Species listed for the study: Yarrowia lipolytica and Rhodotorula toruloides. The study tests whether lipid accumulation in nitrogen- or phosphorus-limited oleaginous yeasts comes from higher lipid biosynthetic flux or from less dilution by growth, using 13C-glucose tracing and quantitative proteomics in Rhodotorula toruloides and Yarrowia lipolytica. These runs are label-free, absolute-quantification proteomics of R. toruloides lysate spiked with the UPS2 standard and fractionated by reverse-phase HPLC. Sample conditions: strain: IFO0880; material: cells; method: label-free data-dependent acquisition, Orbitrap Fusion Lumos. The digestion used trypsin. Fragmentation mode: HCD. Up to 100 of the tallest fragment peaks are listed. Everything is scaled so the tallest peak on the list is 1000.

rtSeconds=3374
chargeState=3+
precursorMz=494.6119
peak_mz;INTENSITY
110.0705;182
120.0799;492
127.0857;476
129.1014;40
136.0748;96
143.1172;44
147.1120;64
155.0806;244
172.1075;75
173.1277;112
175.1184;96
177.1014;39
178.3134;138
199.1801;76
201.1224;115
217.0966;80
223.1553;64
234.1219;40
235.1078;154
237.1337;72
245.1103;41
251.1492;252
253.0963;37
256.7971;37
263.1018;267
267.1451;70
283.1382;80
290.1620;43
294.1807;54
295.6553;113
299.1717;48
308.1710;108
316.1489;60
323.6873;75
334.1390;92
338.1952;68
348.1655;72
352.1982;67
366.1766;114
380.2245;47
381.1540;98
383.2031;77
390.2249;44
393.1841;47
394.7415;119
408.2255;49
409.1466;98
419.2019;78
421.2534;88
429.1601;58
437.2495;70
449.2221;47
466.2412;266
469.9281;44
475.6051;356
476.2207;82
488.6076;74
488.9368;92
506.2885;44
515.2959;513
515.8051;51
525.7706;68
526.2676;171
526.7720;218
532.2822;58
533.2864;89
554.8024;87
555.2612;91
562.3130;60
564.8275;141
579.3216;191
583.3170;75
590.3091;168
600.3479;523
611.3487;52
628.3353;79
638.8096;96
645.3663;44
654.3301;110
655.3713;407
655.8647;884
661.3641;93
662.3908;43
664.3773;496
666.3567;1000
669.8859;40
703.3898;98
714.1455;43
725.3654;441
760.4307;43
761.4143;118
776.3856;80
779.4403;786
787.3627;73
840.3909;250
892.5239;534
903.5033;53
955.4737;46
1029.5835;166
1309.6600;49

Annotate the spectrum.
mz,ion
110.0705,imm. H
127.0857,a2
136.0748,imm. Y
155.0806,b2
173.1277,int. LS-CO
175.1184,y1
201.1224,int. LS
223.1553,int. HL-CO
237.1337,int. VH
251.1492,int. HL
283.1382,b3
290.1620,y4++
295.6553,b6++
299.1717,int. QAV
308.1710,int. AVH
352.1982,b7++
390.2249,y6++
421.2534,int. AVHL
466.2412,y3
475.6051,y12+++
488.6076,prec-H2O+++
488.9368,prec-NH3+++
506.2885,y8-H2O++
515.2959,y8++
533.2864,int. PQAVH
562.3130,a6
564.8275,y9++
579.3216,y4
590.3091,b6
600.3479,y10++
655.3713,y11-H2O++
655.8647,y11-NH3++
664.3773,y11++
666.3567,y5
703.3898,b7
779.4403,y6
892.5239,y7
903.5033,b9
1029.5835,y8

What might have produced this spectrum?
GPQAVHLLSIQYR
Conf.: 0.99
Other possibilities: none close